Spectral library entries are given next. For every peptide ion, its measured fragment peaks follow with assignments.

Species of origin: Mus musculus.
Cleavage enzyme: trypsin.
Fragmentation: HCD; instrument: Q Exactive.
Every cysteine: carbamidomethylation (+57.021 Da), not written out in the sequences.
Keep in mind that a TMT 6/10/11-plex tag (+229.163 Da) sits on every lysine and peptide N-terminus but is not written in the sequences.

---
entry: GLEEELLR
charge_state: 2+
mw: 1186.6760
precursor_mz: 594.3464
peaks:
  - [101.10, 1]
  - [102.06, 9, "immonium E"]
  - [112.09, 10, "immonium R-NH3"]
  - [113.07, 1]
  - [115.09, 7]
  - [116.07, 13]
  - [133.10, 1]
  - [156.11, 17]
  - [157.11, 4, "y1-H2O"]
  - [158.09, 19, "y1-NH3"]
  - [173.15, 1]
  - [175.11, 2]
  - [175.12, 100, "y1"]
  - [175.13, 1]
  - [186.15, 5]
  - [188.16, 6]
  - [199.18, 4, "int. LL-CO"]
  - [215.14, 1, "int. LE-CO"]
  - [227.18, 3, "int. LL"]
  - [229.15, 1]
  - [230.16, 1]
  - [230.17, 34, "tag ion"]
  - [241.08, 5, "int. EE-H2O"]
  - [243.13, 4, "int. LE"]
  - [253.17, 3]
  - [259.09, 8, "int. EE"]
  - [259.20, 4, "a1"]
  - [270.19, 1, "y2-H2O"]
  - [271.18, 18, "y2-NH3"]
  - [287.19, 14, "b1"]
  - [288.20, 53, "y2"]
  - [326.17, 1]
  - [354.17, 1, "int. LEE-H2O"]
  - [370.13, 2, "int. EEE-H2O"]
  - [372.18, 2, "int. LEE"]
  - [372.28, 10, "a2"]
  - [384.26, 3, "y3-NH3"]
  - [388.13, 3, "int. EEE"]
  - [400.28, 13, "b2"]
  - [401.29, 21, "y3"]
  - [483.21, 1]
  - [501.32, 7, "a3"]
  - [529.32, 29, "b3"]
  - [612.27, 2]
  - [625.76, 1]
  - [630.37, 7, "a4"]
  - [633.77, 3]
  - [641.36, 1, "y5-H2O"]
  - [658.36, 35, "b4"]
  - [747.83, 1]
  - [759.41, 12, "a5"]
  - [786.41, 1]
  - [787.40, 56, "b5"]
  - [860.29, 1]
  - [872.49, 8, "a6"]
  - [882.48, 1, "b6-H2O"]
  - [900.49, 22, "b6"]
  - [958.52, 5]
  - [959.52, 5]
  - [1012.53, 7]
  - [1013.53, 10]
  - [1015.54, 6]
  - [1029.56, 9]
  - [1030.56, 21]
Estimated probability: 99%

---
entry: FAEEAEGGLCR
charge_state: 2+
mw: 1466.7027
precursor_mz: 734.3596
peaks:
  - [102.06, 5, "immonium E"]
  - [110.07, 6]
  - [112.05, 5]
  - [112.09, 7, "immonium R-NH3"]
  - [115.09, 3]
  - [116.07, 5]
  - [120.08, 3, "immonium F"]
  - [133.04, 8, "immonium C(cam)"]
  - [136.08, 4]
  - [157.11, 2, "y1-H2O"]
  - [158.09, 9, "y1-NH3"]
  - [158.12, 2]
  - [173.15, 5]
  - [175.12, 28, "y1"]
  - [175.16, 3]
  - [176.16, 5]
  - [186.15, 8]
  - [188.16, 9]
  - [198.08, 3]
  - [201.09, 6, "int. AE"]
  - [203.06, 6]
  - [229.17, 3]
  - [230.17, 100, "tag ion"]
  - [241.08, 2]
  - [257.11, 3]
  - [266.69, 2]
  - [275.12, 4]
  - [300.11, 2]
  - [312.12, 2, "int. AEE-H2O"]
  - [318.12, 15, "y2-NH3"]
  - [330.13, 3, "int. AEE"]
  - [335.15, 3, "y2"]
  - [349.24, 16, "a1"]
  - [376.28, 10]
  - [377.24, 24, "b1"]
  - [420.28, 5, "a2"]
  - [448.28, 14, "b2"]
  - [505.26, 2, "y4"]
  - [545.25, 6, "y5-NH3"]
  - [549.32, 6, "a3"]
  - [562.28, 28, "y5"]
  - [577.32, 16, "b3"]
  - [663.74, 4]
  - [678.37, 7, "a4"]
  - [688.86, 3]
  - [706.36, 20, "b4"]
  - [762.36, 12, "y7"]
  - [777.40, 11, "b5"]
  - [878.45, 4, "a6"]
  - [891.40, 7, "y8"]
  - [906.44, 10, "b6"]
  - [917.54, 4]
  - [963.46, 7, "b7"]
  - [1020.49, 17, "b8"]
  - [1024.06, 3]
  - [1025.06, 4]
  - [1091.48, 10, "y10"]
  - [1133.57, 4, "b9"]
  - [1238.55, 5]
  - [1292.56, 4]
  - [1295.57, 4]
  - [1309.59, 6]
  - [1310.59, 16]
  - [1312.59, 15]
Estimated probability: 99%

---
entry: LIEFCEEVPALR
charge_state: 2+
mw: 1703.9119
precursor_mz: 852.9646
peaks:
  - [102.06, 3, "immonium E"]
  - [110.07, 6]
  - [112.09, 4, "immonium R-NH3"]
  - [115.09, 4]
  - [116.07, 4]
  - [120.08, 10, "immonium F"]
  - [133.04, 2, "immonium C(cam)"]
  - [136.08, 3]
  - [141.10, 7, "int. PA-CO"]
  - [156.11, 4]
  - [158.09, 6, "y1-NH3"]
  - [169.10, 14, "int. PA"]
  - [175.12, 32, "y1"]
  - [175.16, 3]
  - [176.16, 5]
  - [185.13, 2, "int. AL"]
  - [186.15, 4]
  - [188.16, 8]
  - [215.14, 2, "int. IE-CO"]
  - [228.17, 4]
  - [230.17, 100, "tag ion"]
  - [241.08, 2, "int. EE-H2O"]
  - [243.13, 3, "int. IE"]
  - [255.15, 2]
  - [259.09, 2, "int. EE"]
  - [271.18, 7, "y2-NH3"]
  - [282.18, 7, "int. PAL"]
  - [290.08, 3, "int. CE"]
  - [299.21, 2]
  - [308.11, 2, "int. FC"]
  - [315.26, 32, "a1"]
  - [343.25, 54, "b1"]
  - [376.28, 11]
  - [396.26, 3]
  - [419.12, 3, "int. CEE"]
  - [428.34, 8, "a2"]
  - [439.27, 16, "y4-NH3"]
  - [453.27, 2]
  - [456.29, 18, "y4"]
  - [456.34, 22, "b2"]
  - [537.35, 2]
  - [555.36, 26, "y5"]
  - [557.39, 5, "a3"]
  - [566.19, 2, "int. EFCE"]
  - [585.38, 29, "b3"]
  - [684.40, 8, "y6"]
  - [704.45, 3, "a4"]
  - [732.45, 10, "b4"]
  - [813.45, 3, "y7"]
  - [864.49, 4, "a5"]
  - [892.48, 7, "b5"]
  - [929.48, 2]
  - [973.48, 4, "y8"]
  - [993.52, 3, "a6"]
  - [1021.53, 8, "b6"]
  - [1120.55, 9, "y9"]
  - [1122.56, 6]
  - [1150.57, 14, "b7"]
  - [1249.60, 8, "y10"]
  - [1362.67, 9, "y11"]
  - [1475.75, 3]
  - [1546.80, 4]
  - [1547.80, 11]
  - [1548.80, 12]
Estimated probability: 99%

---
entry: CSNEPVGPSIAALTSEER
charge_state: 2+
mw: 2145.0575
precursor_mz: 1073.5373
peaks:
  - [100.75, 3]
  - [106.70, 3]
  - [112.09, 4, "immonium R-NH3"]
  - [115.09, 3]
  - [116.07, 6]
  - [123.98, 3]
  - [137.92, 3]
  - [155.06, 4]
  - [155.08, 5, "int. GP"]
  - [157.13, 4]
  - [158.09, 4, "y1-NH3"]
  - [173.15, 6]
  - [175.12, 49, "y1"]
  - [176.16, 7]
  - [182.84, 4]
  - [186.15, 5]
  - [188.16, 7]
  - [194.14, 4]
  - [211.14, 3]
  - [212.91, 4]
  - [217.08, 5, "int. SE"]
  - [230.17, 100, "tag ion"]
  - [242.11, 4, "int. GPS"]
  - [253.62, 4]
  - [278.27, 3]
  - [287.13, 4, "y2-NH3"]
  - [299.19, 3]
  - [304.16, 29, "y2"]
  - [325.19, 4]
  - [362.21, 42, "a1"]
  - [369.46, 4]
  - [376.28, 7]
  - [388.24, 3]
  - [390.20, 60, "b1"]
  - [398.17, 4]
  - [449.24, 7, "a2"]
  - [477.23, 22, "b2"]
  - [479.26, 5]
  - [520.24, 12, "y4"]
  - [531.85, 4]
  - [563.28, 17, "a3"]
  - [573.27, 4, "b3-H2O"]
  - [591.28, 48, "b3"]
  - [621.28, 5, "y5"]
  - [633.31, 5]
  - [692.32, 67, "a4"]
  - [720.32, 81, "b4"]
  - [805.40, 8, "y7"]
  - [817.37, 21, "b5"]
  - [876.44, 8, "y8"]
  - [888.44, 18, "a6"]
  - [916.44, 30, "b6"]
  - [973.46, 16, "b7"]
  - [1065.53, 13]
  - [1173.61, 15, "y11"]
  - [1215.94, 4]
  - [1230.63, 15, "y12"]
  - [1231.62, 26]
  - [1426.76, 25, "y14"]
  - [1427.76, 51]
  - [1521.59, 5]
  - [1539.78, 4]
  - [1766.96, 4]
Estimated probability: 99%

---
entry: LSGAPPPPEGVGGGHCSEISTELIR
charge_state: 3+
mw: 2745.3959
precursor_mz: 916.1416
peaks:
  - [110.07, 14, "immonium H"]
  - [116.07, 2]
  - [155.09, 2]
  - [158.09, 2, "y1-NH3"]
  - [159.09, 2]
  - [167.09, 2, "int. GH-CO"]
  - [167.12, 2, "int. PP-CO"]
  - [175.12, 12, "y1"]
  - [188.16, 2]
  - [195.09, 3, "int. GH"]
  - [195.11, 5, "int. PP"]
  - [227.10, 2, "int. PE"]
  - [230.17, 21, "tag ion"]
  - [271.18, 2, "y2-NH3"]
  - [281.14, 3]
  - [284.12, 2, "int. PEG"]
  - [315.26, 6, "a1"]
  - [324.16, 3, "int. PPE"]
  - [328.20, 18]
  - [343.25, 10, "b1"]
  - [362.73, 2]
  - [376.28, 4]
  - [376.73, 10]
  - [381.18, 3, "int. PPEG"]
  - [401.29, 5, "y3"]
  - [421.21, 4, "int. PPPE"]
  - [425.26, 3]
  - [430.29, 8, "b2"]
  - [452.25, 3]
  - [459.31, 2, "a3"]
  - [469.16, 2]
  - [469.30, 4, "b3-H2O"]
  - [472.26, 2, "y8-NH3 2+"]
  - [487.31, 29, "b3"]
  - [490.27, 2]
  - [513.34, 2]
  - [518.26, 4, "int. PPPPE"]
  - [530.35, 25, "a4"]
  - [540.33, 2, "b4-H2O"]
  - [557.34, 5]
  - [558.35, 100, "b4"]
  - [575.28, 3, "int. PPPPEG"]
  - [646.36, 2]
  - [655.40, 9, "b5"]
  - [672.83, 2, "y11 2+"]
  - [673.33, 3, "y11 2+ iso1"]
  - [718.41, 7, "y6"]
  - [758.37, 2, "y14 2+"]
  - [758.87, 3, "y14 2+ iso1"]
  - [831.49, 8, "y7"]
  - [836.91, 2]
  - [892.48, 2]
  - [949.96, 3]
  - [960.54, 4, "y8"]
  - [997.99, 6, "y19 2+"]
  - [998.49, 10, "y19 2+ iso1"]
  - [1046.51, 2, "y20 2+"]
  - [1047.01, 4, "y20 2+ iso1"]
  - [1047.58, 8, "y9"]
  - [1207.60, 10, "y10"]
  - [1458.70, 2, "y13"]
  - [1515.72, 5, "y14"]
  - [1671.80, 2, "y16"]
  - [1897.90, 2, "y18"]
Estimated probability: 99%

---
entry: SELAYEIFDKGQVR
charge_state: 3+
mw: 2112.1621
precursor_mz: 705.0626
peaks:
  - [102.06, 9, "immonium E"]
  - [110.07, 13]
  - [112.09, 5, "immonium R-NH3"]
  - [115.09, 5]
  - [116.07, 4]
  - [120.08, 16, "immonium F"]
  - [136.08, 30, "immonium Y"]
  - [158.09, 11, "y1-NH3"]
  - [173.15, 7]
  - [175.12, 43, "y1"]
  - [176.16, 7]
  - [186.15, 7]
  - [188.16, 5]
  - [217.08, 4]
  - [230.17, 100, "tag ion"]
  - [257.16, 4, "y2-NH3"]
  - [289.21, 7, "a1"]
  - [293.11, 5, "int. YE"]
  - [313.21, 4]
  - [317.20, 12, "b1"]
  - [323.23, 20]
  - [338.21, 13]
  - [376.28, 12]
  - [394.76, 8]
  - [408.77, 58, "y5 2+"]
  - [415.29, 5, "int. KG"]
  - [418.25, 11, "a2"]
  - [422.30, 4]
  - [426.29, 6]
  - [446.25, 34, "b2"]
  - [459.27, 7, "y4"]
  - [531.33, 7, "a3"]
  - [543.35, 7, "int. KGQ"]
  - [549.84, 4]
  - [558.85, 5]
  - [559.33, 27, "b3"]
  - [596.36, 10, "y8 2+"]
  - [630.37, 48, "b4"]
  - [635.35, 4]
  - [659.40, 11]
  - [661.41, 9]
  - [684.07, 7]
  - [684.74, 8]
  - [765.44, 4, "a5"]
  - [777.93, 5, "y11 2+"]
  - [793.43, 16, "b5"]
  - [812.96, 4]
  - [816.53, 12, "y5"]
  - [834.47, 4, "y12 2+"]
  - [854.45, 8]
  - [894.48, 4, "a6"]
  - [920.50, 4, "b12 2+"]
  - [921.00, 6, "b12 2+ iso1"]
  - [922.47, 30, "b6"]
  - [931.55, 5, "y6"]
  - [943.51, 4]
  - [970.02, 5]
  - [971.01, 6]
  - [978.03, 4]
  - [978.53, 16]
  - [1035.56, 6, "b7"]
  - [1078.62, 7, "y7"]
  - [1191.70, 4, "y8"]
  - [1297.65, 9, "b9"]
Estimated probability: 99%